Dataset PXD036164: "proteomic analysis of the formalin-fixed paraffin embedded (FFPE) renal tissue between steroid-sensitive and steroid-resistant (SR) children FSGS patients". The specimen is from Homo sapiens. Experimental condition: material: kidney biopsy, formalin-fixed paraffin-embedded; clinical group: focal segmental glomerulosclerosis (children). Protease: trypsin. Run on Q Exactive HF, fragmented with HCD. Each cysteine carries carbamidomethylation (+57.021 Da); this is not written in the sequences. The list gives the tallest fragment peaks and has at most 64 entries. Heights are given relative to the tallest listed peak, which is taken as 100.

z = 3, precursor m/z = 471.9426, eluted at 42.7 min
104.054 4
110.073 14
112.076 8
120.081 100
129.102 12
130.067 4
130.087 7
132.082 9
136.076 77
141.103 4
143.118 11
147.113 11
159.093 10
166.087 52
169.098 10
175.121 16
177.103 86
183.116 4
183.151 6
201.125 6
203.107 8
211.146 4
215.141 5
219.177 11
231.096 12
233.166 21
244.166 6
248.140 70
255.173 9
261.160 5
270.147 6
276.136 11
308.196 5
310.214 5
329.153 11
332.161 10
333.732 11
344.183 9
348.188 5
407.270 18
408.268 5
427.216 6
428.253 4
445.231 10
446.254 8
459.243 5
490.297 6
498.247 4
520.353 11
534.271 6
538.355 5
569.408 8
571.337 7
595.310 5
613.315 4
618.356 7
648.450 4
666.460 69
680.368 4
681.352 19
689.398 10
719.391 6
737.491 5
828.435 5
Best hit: unknown